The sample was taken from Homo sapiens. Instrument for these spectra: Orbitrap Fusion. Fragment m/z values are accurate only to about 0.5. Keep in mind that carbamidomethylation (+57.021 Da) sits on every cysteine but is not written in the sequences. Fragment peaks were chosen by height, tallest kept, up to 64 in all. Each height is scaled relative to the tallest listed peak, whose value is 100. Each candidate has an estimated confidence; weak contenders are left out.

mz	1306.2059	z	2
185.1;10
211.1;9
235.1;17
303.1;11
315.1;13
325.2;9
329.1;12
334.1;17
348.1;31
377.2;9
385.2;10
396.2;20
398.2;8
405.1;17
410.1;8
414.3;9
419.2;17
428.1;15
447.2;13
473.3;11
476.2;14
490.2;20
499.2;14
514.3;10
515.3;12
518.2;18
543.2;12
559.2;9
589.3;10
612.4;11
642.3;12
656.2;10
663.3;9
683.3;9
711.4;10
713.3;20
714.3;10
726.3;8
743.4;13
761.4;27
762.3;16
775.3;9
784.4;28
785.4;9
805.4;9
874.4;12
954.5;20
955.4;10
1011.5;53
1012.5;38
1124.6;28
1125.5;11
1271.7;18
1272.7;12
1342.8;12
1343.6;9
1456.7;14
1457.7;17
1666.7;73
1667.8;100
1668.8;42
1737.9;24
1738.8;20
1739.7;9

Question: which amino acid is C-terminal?
K (lysine).

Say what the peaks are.
185.1: b2
348.1: b3
385.2: y3
419.2: a4
447.2: b4
490.2: a5
514.3: y4
518.2: b5
589.3: b6
642.3: y5
713.3: y6
714.3: y6 M+1
743.4: b8-H2O
761.4: b8
762.3: b8 M+1
784.4: y7
785.4: y7 M+1
874.4: b9
954.5: y9
955.4: y9 M+1
1011.5: y10
1012.5: y10 M+1
1124.6: y11
1125.5: y11 M+1
1271.7: y12
1272.7: y12 M+1
1342.8: y13
1343.6: y13 M+1
1456.7: y14
1666.7: y16
1737.9: y17
1738.8: y17 M+1

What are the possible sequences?
1) LAYVAAGDLAPINAFIGGLAAQEVMK[Label:13C(6)15N(2)] (99%)

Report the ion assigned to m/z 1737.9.
Peak at m/z 1737.9, assigned y17: the last 17 residues (APINAFIGGLAAQEVMK), charge 1+.

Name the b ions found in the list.
b2, b3, b4, b5, b6, b8 and b9.

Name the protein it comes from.
Ubiquitin-like modifier-activating enzyme 1 (UBA1, P22314), residues 386 to 411.

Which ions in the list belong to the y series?
y3, y4, y5, y6, y7, y9, y10, y11, y12, y13, y14, y16 and y17.